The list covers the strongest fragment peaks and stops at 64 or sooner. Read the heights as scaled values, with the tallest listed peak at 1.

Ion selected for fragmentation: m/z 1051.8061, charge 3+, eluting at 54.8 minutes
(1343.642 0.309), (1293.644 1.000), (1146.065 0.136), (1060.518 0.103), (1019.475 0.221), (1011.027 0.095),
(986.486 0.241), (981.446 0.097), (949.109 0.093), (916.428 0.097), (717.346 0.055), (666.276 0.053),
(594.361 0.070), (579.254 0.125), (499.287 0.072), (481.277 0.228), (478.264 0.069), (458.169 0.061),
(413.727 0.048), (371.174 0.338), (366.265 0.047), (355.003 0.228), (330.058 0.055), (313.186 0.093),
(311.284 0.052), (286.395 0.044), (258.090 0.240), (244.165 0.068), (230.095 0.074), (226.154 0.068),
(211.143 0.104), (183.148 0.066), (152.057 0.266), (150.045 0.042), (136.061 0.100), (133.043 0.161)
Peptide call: LPC[Carbamidomethyl]PAEGEAELELRVS[Phospho]EDEEKLPAS[Phospho]PK (0.90)
Precursor mass error: -1.9 ppm | Explained intensity: 30% | Organism: Homo sapiens | Neutral mass: 3152.396 Da | Stretches of unproven order: L1-P2, P4-S16, E17-L22, P23-S25, P26-K27
Identified fragments:
  371.174 b3+
  481.277 y5-H3PO4+
  133.043 Imm-C(cam)
  579.254 y5+
  211.143 b2+
  1060.518 y9-H2O+
  916.428 b16++
  313.186 y3-H3PO4+
  594.361 y6-H3PO4+
  244.165 y2+
  226.154 y2-H2O+
  183.148 a2+
  458.169 internal C[Carbamidomethyl]PAE

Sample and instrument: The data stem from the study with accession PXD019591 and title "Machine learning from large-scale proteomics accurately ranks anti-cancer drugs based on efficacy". Biological source: Homo sapiens. Sample conditions: material: cancer cell line. For digestion, trypsin was used. For these measurements the instrument was Q Exactive Plus.